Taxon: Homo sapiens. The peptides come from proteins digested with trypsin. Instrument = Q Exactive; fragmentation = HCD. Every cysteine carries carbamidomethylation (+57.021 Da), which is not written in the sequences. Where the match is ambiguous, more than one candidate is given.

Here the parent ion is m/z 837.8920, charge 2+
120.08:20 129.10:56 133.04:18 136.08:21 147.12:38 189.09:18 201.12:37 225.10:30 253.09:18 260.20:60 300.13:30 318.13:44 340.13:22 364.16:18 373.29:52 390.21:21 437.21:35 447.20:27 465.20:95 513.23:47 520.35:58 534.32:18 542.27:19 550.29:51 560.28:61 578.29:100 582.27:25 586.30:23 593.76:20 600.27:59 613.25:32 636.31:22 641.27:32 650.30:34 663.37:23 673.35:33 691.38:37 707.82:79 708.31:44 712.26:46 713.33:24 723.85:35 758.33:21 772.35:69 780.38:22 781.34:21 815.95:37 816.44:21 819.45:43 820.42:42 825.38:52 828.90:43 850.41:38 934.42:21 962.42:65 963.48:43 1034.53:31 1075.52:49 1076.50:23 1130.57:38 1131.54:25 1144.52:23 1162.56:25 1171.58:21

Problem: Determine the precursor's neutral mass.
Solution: It comes to 1673.769 Da, via (m/z − 1.00728) × 2.

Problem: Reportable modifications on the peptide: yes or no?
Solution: Negative.

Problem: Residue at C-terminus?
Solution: Residue: leucine or isoleucine (L/I).

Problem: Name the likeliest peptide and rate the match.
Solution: DLCDHALHISHDEL (99%)

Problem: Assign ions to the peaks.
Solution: y4 (513.23), y5 (600.27), y6 (713.33), y7 (850.41), y8 (963.48), y9 (1034.53), y10 (1171.58), y10 2+ (586.30), y13 2+ (780.38), b6 (712.26), b7 (825.38), b8 (962.42), b9 (1075.52), b10 (1162.56), b11 2+ (650.30), b12 2+ (707.82), b13 2+ (772.35), b10-H2O (1144.52), a2 (201.12), a8 (934.42), immonium C(cam) (133.04)

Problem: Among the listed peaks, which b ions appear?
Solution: b6, b7, b8, b9, b10, b11, b12 and b13.

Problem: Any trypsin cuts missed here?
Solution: None.